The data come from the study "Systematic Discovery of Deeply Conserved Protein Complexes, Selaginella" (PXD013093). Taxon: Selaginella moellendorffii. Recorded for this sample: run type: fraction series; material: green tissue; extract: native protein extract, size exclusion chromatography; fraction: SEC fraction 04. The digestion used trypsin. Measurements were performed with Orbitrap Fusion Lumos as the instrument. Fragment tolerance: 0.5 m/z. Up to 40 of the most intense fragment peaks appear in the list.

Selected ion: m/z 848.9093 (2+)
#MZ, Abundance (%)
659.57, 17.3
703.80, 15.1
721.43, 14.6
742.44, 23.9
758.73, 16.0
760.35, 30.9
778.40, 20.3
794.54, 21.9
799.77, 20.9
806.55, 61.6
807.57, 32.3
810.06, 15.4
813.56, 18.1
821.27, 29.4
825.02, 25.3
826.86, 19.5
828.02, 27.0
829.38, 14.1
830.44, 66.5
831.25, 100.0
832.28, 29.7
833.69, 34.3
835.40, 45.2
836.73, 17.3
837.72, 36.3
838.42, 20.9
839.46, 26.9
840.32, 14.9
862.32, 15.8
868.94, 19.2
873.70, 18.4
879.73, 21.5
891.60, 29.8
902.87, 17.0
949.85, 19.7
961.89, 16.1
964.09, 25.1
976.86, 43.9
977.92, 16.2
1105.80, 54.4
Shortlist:
1. EFDEAEGLFEELLR [strong]
Calculated mass: 1695.7992 Da; Error: +2.9 ppm; Intensity explained: 26%; Backbone bonds with an ion: 5 of 13; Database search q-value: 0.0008; Observed mass: 1695.804 Da; Stretches of unproven order: E1-A5, E10-R14
Explained peaks: 659.57 y(5), 721.43 b(6), 778.40 b(7), 806.55 y(6), 807.57 y(6) M+1, 891.60 b(8), 976.86 y(8), 977.92 y(8) M+1, 1105.80 y(9)